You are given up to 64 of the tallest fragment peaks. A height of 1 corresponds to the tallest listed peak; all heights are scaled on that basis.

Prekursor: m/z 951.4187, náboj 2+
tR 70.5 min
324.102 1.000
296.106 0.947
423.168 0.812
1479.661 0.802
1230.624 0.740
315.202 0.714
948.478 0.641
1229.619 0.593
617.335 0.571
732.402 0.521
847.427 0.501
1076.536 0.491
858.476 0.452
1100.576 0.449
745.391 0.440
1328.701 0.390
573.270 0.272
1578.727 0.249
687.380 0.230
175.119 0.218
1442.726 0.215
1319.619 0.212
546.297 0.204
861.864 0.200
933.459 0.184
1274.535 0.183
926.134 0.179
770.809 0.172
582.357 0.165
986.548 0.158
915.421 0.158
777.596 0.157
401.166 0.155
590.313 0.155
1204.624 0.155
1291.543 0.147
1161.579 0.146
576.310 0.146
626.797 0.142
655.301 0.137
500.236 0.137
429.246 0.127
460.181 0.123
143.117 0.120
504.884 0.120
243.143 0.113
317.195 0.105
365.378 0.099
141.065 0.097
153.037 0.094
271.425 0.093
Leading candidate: C[Carbamidomethyl]YVC[Carbamidomethyl]DQQTN[Deamidated]GVFNPAK, 0.99
Molecular formula: C80H120N22O28S2 | Precursor error: +7.6 ppm | Bonds covered: 10 of 15 | Protein: E3 ubiquitin-protein ligase RNF113A (RNF113A, O15541) | Position in protein: 296-311
Annotation: 324.10 (b2), 296.11 (a2), 423.17 (b3), 1479.66 (y13), 315.20 (y3), 948.48 (y9), 732.40 (y7), 847.43 (y8), 1076.54 (y10), 1578.73 (y14), 1319.62 (y12), 576.31 (y5), 429.25 (y4)

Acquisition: This sample is of Homo sapiens origin. Experimental condition: strain: HEK293T; material: cells. Proteins were digested with trypsin. How were the ions fragmented? By HCD.